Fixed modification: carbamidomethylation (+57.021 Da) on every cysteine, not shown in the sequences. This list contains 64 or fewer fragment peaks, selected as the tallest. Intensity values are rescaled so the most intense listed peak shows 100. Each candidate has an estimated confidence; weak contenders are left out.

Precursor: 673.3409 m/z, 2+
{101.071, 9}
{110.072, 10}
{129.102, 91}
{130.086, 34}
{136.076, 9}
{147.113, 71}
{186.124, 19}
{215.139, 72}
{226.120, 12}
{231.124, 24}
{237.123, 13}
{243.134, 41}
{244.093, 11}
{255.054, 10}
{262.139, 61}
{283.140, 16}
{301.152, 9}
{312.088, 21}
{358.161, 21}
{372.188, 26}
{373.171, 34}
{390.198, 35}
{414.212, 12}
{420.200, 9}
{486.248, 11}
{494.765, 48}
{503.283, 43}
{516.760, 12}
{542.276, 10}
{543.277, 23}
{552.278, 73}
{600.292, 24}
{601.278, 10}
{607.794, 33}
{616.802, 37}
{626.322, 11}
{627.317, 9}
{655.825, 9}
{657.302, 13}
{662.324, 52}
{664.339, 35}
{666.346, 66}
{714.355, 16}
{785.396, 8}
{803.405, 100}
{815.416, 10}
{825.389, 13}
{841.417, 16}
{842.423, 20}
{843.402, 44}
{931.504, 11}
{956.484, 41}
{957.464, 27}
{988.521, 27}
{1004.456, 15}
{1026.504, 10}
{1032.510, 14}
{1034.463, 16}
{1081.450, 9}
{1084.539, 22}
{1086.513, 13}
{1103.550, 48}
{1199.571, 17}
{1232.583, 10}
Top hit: LEDGKHYIQDK, probability 0.99
Molecular formula: C59H92N16O20
Theoretical neutral mass: 1344.6674 Da
Precursor mass error: -0.1 ppm
Explained intensity: 81%
Bonds covered: 10 of 10
Protein's organism: Segatella baroniae
Order taken from the database: none
Marked peaks: 147.113 y1 | 262.139 y2 | 390.198 y3 | 503.283 y4 | 666.346 y5 | 803.405 y6 | 931.504 y7 | 988.521 y8 | 494.765 y8(2+) | 1103.550 y9 | 552.278 y9(2+) | 1232.583 y10 | 616.802 y10(2+) | 243.134 b2 | 358.161 b3 | 543.277 b5 | 843.402 b7 | 956.484 b8 | 1084.539 b9 | 1199.571 b10 | 600.292 b10(2+) | 129.102 y1-H2O | 130.086 y1-NH3 | 372.188 y3-H2O | 373.171 y3-NH3 | 785.396 y6-H2O | 1086.513 y9-NH3 | 607.794 y10-H2O(2+) | 662.324 b6-H2O | 825.389 b7-H2O | 215.139 a2 | 664.339 p-H2O(2+) | 186.124 internal GK | 244.093 internal QD | 301.152 internal DGK | 414.212 internal HYI | 486.248 internal GKHY | 542.276 internal HYIQ | 101.071 immonium Q | 110.072 immonium H | 136.076 immonium Y

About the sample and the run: The analysed material came from Segatella baroniae B14. Experimental condition: strain: B14; material: cells; medium: M2-B. The peptides result from digestion with trypsin. The peptide ions were fragmented by HCD; the mass spectrometer was Q Exactive HF.